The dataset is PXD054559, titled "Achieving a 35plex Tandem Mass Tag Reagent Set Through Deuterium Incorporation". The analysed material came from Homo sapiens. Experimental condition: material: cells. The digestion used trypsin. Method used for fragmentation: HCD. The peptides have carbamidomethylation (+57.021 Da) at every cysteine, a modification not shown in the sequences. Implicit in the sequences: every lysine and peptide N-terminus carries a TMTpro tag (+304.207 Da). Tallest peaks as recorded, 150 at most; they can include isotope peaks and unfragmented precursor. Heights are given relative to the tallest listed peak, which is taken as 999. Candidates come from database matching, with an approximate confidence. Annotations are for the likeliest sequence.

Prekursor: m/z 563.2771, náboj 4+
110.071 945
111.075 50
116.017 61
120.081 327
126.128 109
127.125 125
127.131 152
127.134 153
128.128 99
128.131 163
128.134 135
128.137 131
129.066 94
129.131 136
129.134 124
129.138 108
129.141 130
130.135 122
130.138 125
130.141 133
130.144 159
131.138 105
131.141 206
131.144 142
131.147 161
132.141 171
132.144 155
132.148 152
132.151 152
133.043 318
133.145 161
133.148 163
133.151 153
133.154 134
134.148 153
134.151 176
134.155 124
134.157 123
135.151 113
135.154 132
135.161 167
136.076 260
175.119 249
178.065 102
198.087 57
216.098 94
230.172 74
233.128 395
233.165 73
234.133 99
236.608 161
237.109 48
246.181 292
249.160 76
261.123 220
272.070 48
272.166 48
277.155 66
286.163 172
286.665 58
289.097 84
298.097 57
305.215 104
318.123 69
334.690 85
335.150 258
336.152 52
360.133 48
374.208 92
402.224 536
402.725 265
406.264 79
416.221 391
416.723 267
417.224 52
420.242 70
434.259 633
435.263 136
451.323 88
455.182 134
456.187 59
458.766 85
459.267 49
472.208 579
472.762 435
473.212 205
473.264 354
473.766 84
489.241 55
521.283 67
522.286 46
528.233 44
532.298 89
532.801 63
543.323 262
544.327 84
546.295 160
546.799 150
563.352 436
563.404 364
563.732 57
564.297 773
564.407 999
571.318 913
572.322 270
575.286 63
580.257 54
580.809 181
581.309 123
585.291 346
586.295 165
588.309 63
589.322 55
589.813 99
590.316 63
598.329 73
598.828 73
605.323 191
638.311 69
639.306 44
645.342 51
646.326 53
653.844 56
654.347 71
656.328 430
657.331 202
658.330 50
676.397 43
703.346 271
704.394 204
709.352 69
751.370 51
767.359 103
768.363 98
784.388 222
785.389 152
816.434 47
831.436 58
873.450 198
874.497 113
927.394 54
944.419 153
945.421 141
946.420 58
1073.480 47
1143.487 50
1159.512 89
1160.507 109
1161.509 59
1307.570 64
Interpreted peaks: y1 (175.119); y2 (335.150); y3 (472.208); y3²⁺ (236.608); y4 (585.291); y5 (656.328); y6 (784.388); y7 (944.419); y9 (1159.512); y9²⁺ (580.257); b1 (434.259); b2 (571.318); b2²⁺ (286.163); b3²⁺ (334.690); b4 (831.436); b4²⁺ (416.221); b5²⁺ (472.762); b6²⁺ (546.295); b7²⁺ (589.813); b8²⁺ (653.844); y2-NH3 (318.123); y3-NH3 (455.182); y5-NH3 (639.306); y6-NH3 (767.359); y7-NH3 (927.394); y8-NH3²⁺ (528.233); b2-H2O²⁺ (277.155); b7-H2O²⁺ (580.809); a1 (406.264); a2 (543.323); int(SQ-H2O) (198.087); int(SQ) (216.098); int(PY-CO) (233.128); int(PY) (261.123); int(QC) (289.097); int(HC) (298.097); int(CQA) (360.133); int(PYL) (374.208); H immonium (110.071); F immonium (120.081); C(cam) immonium (133.043); Y immonium (136.076); whole tag (305.215); reporter ion (126.128); reporter ion (127.125); reporter ion (127.131); reporter ion (127.134); reporter ion (128.128); reporter ion (128.131); reporter ion (128.134); reporter ion (128.137); reporter ion (129.131); reporter ion (129.134); reporter ion (129.138); reporter ion (129.141); reporter ion (130.135); reporter ion (130.138); reporter ion (130.141); reporter ion (130.144); reporter ion (131.138); reporter ion (131.141); reporter ion (131.144); reporter ion (131.147); reporter ion (132.141); reporter ion (132.144); reporter ion (132.148); reporter ion (132.151); reporter ion (133.145); reporter ion (133.148); reporter ion (133.151); reporter ion (133.154); reporter ion (134.148); reporter ion (134.151); reporter ion (134.155); reporter ion (134.157); reporter ion (135.151); reporter ion (135.154); reporter ion (135.161); H immonium 13C (111.075); int(PY-CO) 13C (234.133); y3²⁺ 13C (237.109); b2²⁺ 13C (286.665); y2 13C (336.152); b4²⁺ 13C (416.723); b4²⁺ 13C2 (417.224); b1 13C (435.263); y3-NH3 13C (456.187); y3 13C (473.212); b5²⁺ 13C (473.264); b5²⁺ 13C2 (473.766); a2 13C (544.327); b6²⁺ 13C (546.799); b2 13C (572.322); b7-H2O²⁺ 13C (581.309); y4 13C (586.295); b7²⁺ 13C (590.316); b8²⁺ 13C (654.347); y5 13C (657.331); y5 13C2 (658.330); y6-NH3 13C (768.363); y6 13C (785.389); y7 13C (945.421); y7 13C2 (946.420); y9 13C (1160.507); y9 13C2 (1161.509)
Sequence: EHPYLFSQCQAIHCR, firm
Elemental formula: C92[13C]7H149N27[15N]2O27S2
Intensity explained: 72%
Bond coverage: 14 of 14
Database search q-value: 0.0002
From protein: Leukotriene A-4 hydrolase (LTA4H, P09960)
Measured neutral mass: 2249.079 Da
Stretches of unproven order: none